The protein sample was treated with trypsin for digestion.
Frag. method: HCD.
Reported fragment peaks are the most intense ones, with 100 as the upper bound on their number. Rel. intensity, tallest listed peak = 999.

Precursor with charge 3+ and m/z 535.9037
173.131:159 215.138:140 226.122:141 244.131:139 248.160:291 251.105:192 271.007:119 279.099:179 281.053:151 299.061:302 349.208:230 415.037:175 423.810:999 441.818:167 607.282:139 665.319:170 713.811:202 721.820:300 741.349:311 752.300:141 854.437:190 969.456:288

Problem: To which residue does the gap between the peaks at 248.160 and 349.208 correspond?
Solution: A gap of 101.048 fits threonine (T), residue mass 101.048.

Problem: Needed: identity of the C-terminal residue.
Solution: Lysine, i.e. K.

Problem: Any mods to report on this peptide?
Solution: Modifications to report: none.

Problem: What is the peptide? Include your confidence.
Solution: YDDDKDINDYTTK
How sure: 0.99

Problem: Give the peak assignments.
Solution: y2 (248.160) | a2 (251.105) | b2 (279.099) | y3 (349.208) | y12^2+ (721.820) | y6 (741.349) | y7 (854.437) | y8 (969.456)

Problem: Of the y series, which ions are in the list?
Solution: y2, y3, y6, y7, y8 and y12.

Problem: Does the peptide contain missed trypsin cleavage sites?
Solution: The enzyme failed to cut after K5, giving a count of 1.